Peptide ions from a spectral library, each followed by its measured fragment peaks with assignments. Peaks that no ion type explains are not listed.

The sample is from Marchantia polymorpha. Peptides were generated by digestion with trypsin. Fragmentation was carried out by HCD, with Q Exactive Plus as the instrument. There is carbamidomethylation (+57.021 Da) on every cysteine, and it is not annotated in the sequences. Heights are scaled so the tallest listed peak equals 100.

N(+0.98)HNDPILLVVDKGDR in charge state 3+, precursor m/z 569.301
110.07 34 "imm H"; 175.12 79 "y1"; 211.14 18 "internal PI"; 225.10 41 "a2"; 347.17 29 "y3";
394.72 19 "y7++"; 403.20 16 "b7++"; 464.15 21 "b4-H2O"; 475.26 44 "y4"; 482.16 20 "b4";
530.95 14 "y14+++"; 563.29 25 "p-H2O+++"; 563.63 38 "p-NH3+++"; 579.21 21 "b5"; 590.29 53 "y5";
612.87 30 "y11++"; 674.29 14 "b6-H2O"; 689.36 100 "y6"; 692.30 43 "b6"; 727.40 30 "y13++";
788.43 65 "y7"; 805.39 58 "b7"; 901.51 37 "y8"; 1014.59 24 "y9"
Probability correct: 95%

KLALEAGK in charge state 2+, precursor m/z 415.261
101.11 8 "a1"; 102.06 3 "imm E"; 129.10 100 "y1-H2O"; 130.09 15 "y1-NH3"; 147.11 21 "y1";
186.12 4 "y2-H2O"; 204.13 13 "y2"; 224.17 4 "b2-H2O"; 225.16 6 "b2-NH3"; 242.19 5 "b2";
275.17 22 "y3"; 296.20 3 "b3-NH3"; 314.17 6 "internal ALE"; 385.21 4 "internal ALEA"; 386.20 5 "y4-H2O";
406.75 21 "p-NH3++"; 555.34 3 "b5"; 588.33 48 "y6"; 701.42 41 "y7"
Probability correct: 99%

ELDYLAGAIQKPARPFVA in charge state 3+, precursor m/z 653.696
101.07 3 "imm Q"; 102.06 6 "a1"; 120.08 5 "imm F"; 129.07 3 "internal AG"; 136.08 100 "imm Y";
157.13 6 "internal LA-CO"; 185.13 4 "internal LA"; 200.10 8 "internal AGA"; 215.14 60 "a2"; 225.12 25 "b2-H2O";
229.12 3 "internal LD"; 242.15 18 "internal IQ"; 243.13 11 "b2"; 245.13 3 "internal PF"; 249.16 7 "internal YL-CO";
251.10 18 "internal DY-CO"; 257.16 8 "internal QK"; 277.15 5 "internal YL"; 279.10 14 "internal DY"; 313.19 16 "internal AIQ";
340.15 25 "b3-H2O"; 358.16 7 "b3"; 392.18 10 "internal LDY"; 433.25 5 "y4"; 498.78 4 "y9-NH3++";
503.21 14 "b4-H2O"; 563.84 4 "y10++"; 599.36 5 "y11++"; 616.30 3 "b5-H2O"; 627.87 35 "y12++";
663.39 82 "y13++"; 719.93 53 "y14++"; 757.43 77 "y7"; 801.46 21 "y15++"; 858.97 34 "y16++";
885.53 23 "y8"; 996.57 3 "y9-NH3"; 1013.59 24 "y9"; 1126.67 8 "y10"; 1254.73 7 "y12";
1325.76 6 "y13"
Probability correct: 99%